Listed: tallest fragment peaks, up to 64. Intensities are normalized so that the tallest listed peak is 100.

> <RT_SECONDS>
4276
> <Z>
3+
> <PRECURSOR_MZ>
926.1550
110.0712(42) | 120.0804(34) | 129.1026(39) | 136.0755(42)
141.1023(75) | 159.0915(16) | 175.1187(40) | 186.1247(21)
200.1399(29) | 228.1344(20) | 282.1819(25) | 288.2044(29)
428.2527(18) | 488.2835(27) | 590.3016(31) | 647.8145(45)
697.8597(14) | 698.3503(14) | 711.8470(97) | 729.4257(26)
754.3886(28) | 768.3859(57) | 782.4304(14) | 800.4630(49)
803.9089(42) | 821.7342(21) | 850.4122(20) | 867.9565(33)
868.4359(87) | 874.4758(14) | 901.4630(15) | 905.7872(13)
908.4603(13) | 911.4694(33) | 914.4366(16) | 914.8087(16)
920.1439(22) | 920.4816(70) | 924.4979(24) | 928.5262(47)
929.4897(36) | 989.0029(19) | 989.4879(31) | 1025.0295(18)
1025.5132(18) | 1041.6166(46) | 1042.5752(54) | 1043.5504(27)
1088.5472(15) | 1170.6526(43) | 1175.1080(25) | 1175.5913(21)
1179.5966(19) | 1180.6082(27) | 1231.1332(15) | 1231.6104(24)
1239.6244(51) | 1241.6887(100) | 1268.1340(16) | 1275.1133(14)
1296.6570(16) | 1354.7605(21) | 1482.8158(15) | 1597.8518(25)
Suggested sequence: (+57.02)-KIEGDVTEIHDQIAELQAQIAELR [favoured, 75%] or K(+57.02)IEGDVTEIHDQIAELQAQIAELR [outside chance, 5%] or anything else [outside chance, 20%]
Same sequence; the site is what is uncertain.
Precursor neutral mass: 2775.443 Da
Assignments under the best match: 175.12 y1+; 288.20 y2+; 488.28 y4+; 729.43 y6+; 800.46 y7+; 928.53 y8+; 1041.62 y9+; 1170.65 y10+; 1241.69 y11+; 1354.76 y12+; 1482.82 y13+; 1597.85 y14+; 867.96 y15++; 924.50 y16++; 1175.11 y21++; 1239.62 y22++; 186.12 b1+; 428.25 b3+; 1179.60 b10+; 590.30 b10++; 647.81 b11++; 711.85 b12++; 768.39 b13++; 803.91 b14++; 868.44 b15++; 989.00 b17++; 1088.55 b19++; 1180.61 b21++; 1231.13 y22-NH3++; 282.18 b2-NH3+; 141.10 b2-H2O++; 1025.51 b9-NH3+; 920.14 precursor-H2O+++; 920.48 precursor-NH3+++; 110.07 immonium H

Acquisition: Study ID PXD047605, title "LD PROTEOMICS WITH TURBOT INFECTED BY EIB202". Material from Scophthalmus maximus was analysed. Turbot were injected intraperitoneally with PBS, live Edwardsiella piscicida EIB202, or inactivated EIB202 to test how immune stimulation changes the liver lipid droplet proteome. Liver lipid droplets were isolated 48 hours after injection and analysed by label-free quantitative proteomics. Sample conditions: material: liver lipid droplets; time: 48 hours post-injection; treatment: PBS injection (control). Enzymatic digestion was performed using trypsin. Mass spectrometer Q Exactive HF, fragmentation HCD.